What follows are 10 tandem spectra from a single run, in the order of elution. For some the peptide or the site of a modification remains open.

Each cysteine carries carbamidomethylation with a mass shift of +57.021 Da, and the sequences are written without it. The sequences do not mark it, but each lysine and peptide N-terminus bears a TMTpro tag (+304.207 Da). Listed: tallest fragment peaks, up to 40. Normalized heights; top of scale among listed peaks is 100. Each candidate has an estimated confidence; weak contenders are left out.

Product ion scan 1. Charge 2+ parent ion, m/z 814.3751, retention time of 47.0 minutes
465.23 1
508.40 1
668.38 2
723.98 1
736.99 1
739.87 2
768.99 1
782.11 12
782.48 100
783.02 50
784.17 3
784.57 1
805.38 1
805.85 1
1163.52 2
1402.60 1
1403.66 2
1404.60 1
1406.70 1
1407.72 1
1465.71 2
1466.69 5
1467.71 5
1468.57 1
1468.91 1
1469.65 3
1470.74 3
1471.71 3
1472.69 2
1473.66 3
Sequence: CCMGM(ox)CGK
Certainty: 0.55
Alternatives: CCM(ox)GMCGK, probability 0.35
The doubt is over which residue is modified.
Interpreted peaks (top candidate):
508.40: y2+ +GK
668.38: y3+ +C

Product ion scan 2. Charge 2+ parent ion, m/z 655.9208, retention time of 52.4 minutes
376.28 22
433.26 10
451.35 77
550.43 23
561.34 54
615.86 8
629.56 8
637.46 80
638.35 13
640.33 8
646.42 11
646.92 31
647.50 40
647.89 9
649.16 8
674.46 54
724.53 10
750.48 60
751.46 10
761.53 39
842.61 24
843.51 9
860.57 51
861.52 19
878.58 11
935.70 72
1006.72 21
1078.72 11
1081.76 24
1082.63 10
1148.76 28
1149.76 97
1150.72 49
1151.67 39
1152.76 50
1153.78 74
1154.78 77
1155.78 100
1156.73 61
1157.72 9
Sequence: AGQLSVK
Certainty: 0.99
Matched intensity: 46%
Interpreted peaks:
451.35: y1+ +K
550.43: y2+ +V
637.46: y3+ +S
750.48: y4+ +L
878.58: y5+ +Q
935.70: y6+ +G
376.28: b1+ +A
433.26: b2+ +G
561.34: b3+ +Q
674.46: b4+ +L
761.53: b5+ +S
860.57: b6+ +V
842.61: b6-H2O+
646.92: precursor-H2O++
638.35: y3+ isotope
751.46: y4+ isotope
861.52: b6+ isotope

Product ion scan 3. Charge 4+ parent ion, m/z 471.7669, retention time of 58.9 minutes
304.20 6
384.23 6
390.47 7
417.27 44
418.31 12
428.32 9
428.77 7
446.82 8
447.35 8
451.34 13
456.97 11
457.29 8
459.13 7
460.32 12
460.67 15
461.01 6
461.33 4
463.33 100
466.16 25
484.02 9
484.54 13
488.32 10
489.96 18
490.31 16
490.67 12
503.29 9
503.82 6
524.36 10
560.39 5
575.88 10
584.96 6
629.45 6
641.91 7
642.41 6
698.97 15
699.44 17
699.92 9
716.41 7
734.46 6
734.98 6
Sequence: LHTVHLYNNALER
Certainty: 0.99
Matched intensity: 27%
Interpreted peaks:
304.20: y2+ +ER
417.27: y3+ +L
488.32: y4+ +A
716.41: y6+ +NN
446.82: b5++
503.29: b6++ +L
584.96: b7++ +Y
641.91: b8++ +N
698.97: b9++ +N
575.88: b7-H2O++
489.96: y12+++ or b10+++

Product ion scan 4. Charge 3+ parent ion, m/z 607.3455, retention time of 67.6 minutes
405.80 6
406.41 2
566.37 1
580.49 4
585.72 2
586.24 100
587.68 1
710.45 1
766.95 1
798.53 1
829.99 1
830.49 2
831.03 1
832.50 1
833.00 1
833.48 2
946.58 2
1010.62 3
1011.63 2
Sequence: RHPDYSVM(ox)LLLR
Certainty: 0.90
Matched intensity: 8%
Interpreted peaks:
1010.62: y8+
405.80: b4++
1011.63: y8+ isotope

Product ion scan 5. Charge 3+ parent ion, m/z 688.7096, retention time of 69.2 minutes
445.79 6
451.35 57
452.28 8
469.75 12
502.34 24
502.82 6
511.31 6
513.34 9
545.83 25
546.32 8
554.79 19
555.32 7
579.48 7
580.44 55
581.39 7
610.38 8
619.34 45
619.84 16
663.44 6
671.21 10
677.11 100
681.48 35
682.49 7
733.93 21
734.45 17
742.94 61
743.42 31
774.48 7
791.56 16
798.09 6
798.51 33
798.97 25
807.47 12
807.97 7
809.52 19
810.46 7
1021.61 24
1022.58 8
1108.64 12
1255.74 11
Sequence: DVSQSSLSFQTEK
Certainty: 0.99
Matched intensity: 69%
Interpreted peaks:
451.35: y1+ +K
580.44: y2+ +E
681.48: y3+ +T
809.52: y4+ +Q
734.45: b4+
1021.61: b7+ +SSL
511.31: b7++
1108.64: b8+ +S
554.79: b8++
1255.74: b9+ +F
742.94: b11++ +QT
807.47: b12++ +E
663.44: y3-H2O+
791.56: y4-H2O+
513.34: y6-H2O++
445.79: b6-H2O++
545.83: b8-H2O++
619.34: b9-H2O++
733.93: b11-H2O++
798.51: b12-H2O++
502.34: b7-H2O++ or b2-NH3+
452.28: y1+ isotope
581.39: y2+ isotope
682.49: y3+ isotope
810.46: y4+ isotope
1022.58: b7+ isotope

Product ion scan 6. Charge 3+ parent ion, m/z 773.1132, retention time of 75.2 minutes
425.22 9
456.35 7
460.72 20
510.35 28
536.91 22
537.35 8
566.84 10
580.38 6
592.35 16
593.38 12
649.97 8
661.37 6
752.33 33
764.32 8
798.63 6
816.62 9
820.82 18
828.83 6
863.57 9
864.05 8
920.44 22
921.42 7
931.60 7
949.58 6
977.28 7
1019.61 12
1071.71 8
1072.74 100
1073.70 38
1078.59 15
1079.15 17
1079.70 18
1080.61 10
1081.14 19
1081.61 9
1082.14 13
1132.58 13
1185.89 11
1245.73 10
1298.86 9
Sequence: DGDCPAVLIPSKPLAR
Certainty: 0.99
Matched intensity: 66%; Source protein: Choline transporter-like protein (SLC44A2, F6RT54)
Interpreted peaks:
456.35: y4+
1072.74: y7+ +PSK
536.91: y7++
1185.89: y8+ +I
1298.86: y9+ +L
649.97: y9++
863.57: y13++
949.58: y15++ +GD
592.35: b3+ +DGD
752.33: b4+ +C
425.22: b5++ +P
920.44: b6+ +A
1019.61: b7+ +V
510.35: b7++
1132.58: b8+ +L
566.84: b8++
1245.73: b9+ +I
931.60: b12++ +PSK
460.72: b6++ or y10-H2O+++
921.42: b6+ isotope
1073.70: y7+ isotope

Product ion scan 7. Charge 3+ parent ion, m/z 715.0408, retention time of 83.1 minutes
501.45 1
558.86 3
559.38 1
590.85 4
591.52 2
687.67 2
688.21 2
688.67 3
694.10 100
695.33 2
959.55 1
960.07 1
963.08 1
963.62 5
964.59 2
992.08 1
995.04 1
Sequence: RM(ox)PCAEDYLSVVLNR
Certainty: 0.60
Alternatives: none of these, probability 0.40
Interpreted peaks:
687.67: y6+
963.62: y8+ +YL
590.85: b7++
964.59: y8+ isotope

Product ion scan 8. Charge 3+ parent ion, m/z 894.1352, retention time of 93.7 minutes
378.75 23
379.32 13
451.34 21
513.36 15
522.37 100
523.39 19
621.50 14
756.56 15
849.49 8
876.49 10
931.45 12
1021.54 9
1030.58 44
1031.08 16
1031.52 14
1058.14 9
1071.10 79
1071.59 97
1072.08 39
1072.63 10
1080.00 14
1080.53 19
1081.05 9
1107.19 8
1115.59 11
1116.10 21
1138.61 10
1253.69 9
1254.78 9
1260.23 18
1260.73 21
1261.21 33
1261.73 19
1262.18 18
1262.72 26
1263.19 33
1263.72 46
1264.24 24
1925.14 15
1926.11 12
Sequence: TCFSMVPALQQELDSRPQLR
Certainty: 0.90
Matched intensity: 18%
Interpreted peaks:
513.36: y4+
756.56: y6+ +SR
378.75: y6++
621.50: y10++
1058.14: y18++
931.45: b5+
1030.58: b6+ +V
1925.14: b14+
1253.69: b19++
1926.11: b14+ isotope

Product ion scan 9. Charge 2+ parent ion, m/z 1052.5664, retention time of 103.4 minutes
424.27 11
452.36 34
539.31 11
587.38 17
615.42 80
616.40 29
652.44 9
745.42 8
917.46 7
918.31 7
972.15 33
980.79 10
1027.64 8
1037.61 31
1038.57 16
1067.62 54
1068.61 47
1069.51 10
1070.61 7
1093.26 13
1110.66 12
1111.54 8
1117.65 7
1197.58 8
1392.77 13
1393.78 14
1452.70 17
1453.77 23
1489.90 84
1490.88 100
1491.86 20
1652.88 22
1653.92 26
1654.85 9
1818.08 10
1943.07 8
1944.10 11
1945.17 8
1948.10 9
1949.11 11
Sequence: FYPPVEPPAAAWGEIR
Certainty: 0.90
Matched intensity: 52%
Interpreted peaks:
1067.62: y10+
1392.77: y13+ +PVE
1489.90: y14+ +P
745.42: y14++
1652.88: y15+ +Y
452.36: b1+ +F
615.42: b2+ +Y
1037.61: b6+
1117.65: b7-NH3+
424.27: a1+
587.38: a2+
616.40: b2+ isotope
1038.57: b6+ isotope
1393.78: y13+ isotope
1653.92: y15+ isotope

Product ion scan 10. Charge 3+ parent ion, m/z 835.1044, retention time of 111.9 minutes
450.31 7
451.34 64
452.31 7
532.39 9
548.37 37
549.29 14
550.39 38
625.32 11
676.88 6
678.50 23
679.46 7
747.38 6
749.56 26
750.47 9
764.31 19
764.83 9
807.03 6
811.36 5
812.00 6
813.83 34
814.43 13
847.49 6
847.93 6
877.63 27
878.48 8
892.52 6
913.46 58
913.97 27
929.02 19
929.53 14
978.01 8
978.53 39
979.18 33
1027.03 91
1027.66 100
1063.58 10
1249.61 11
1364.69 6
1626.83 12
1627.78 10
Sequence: EDSLQDAWDYVQAQVK
Certainty: 0.99
Matched intensity: 56%
Interpreted peaks:
451.34: y1+ +K
550.39: y2+ +V
678.50: y3+ +Q
749.56: y4+ +A
877.63: y5+ +Q
1063.58: b7+
1249.61: b8+ +W
625.32: b8++
1364.69: b9+ +D
764.31: b10++ +Y
913.46: b13++ +VQA
1027.03: b15++ +QV
747.38: y10-H2O++
532.39: y2-H2O+ or b7++
813.83: y11++ or b11++
1626.83: b11+ or y11+
452.31: y1+ isotope
679.46: y3+ isotope
750.47: y4+ isotope
878.48: y5+ isotope

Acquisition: In terms of species, the sample is from Macaca mulatta. Adult male rhesus macaques consumed daily THC edibles with stepwise dose increases, then stopped THC; each animal served as its own control. Seminal fluid was sampled before THC, at moderate and heavy THC doses, and after discontinuation, and compared by TMT quantitative proteomics. The sample: run type: fraction series; material: seminal fluid; mixed conditions: pre-THC, moderate THC, heavy THC and post-discontinuation samples plus pooled reference. Protease: trypsin. These spectra were measured on Orbitrap Fusion. Fragment m/z values are accurate only to about 0.5.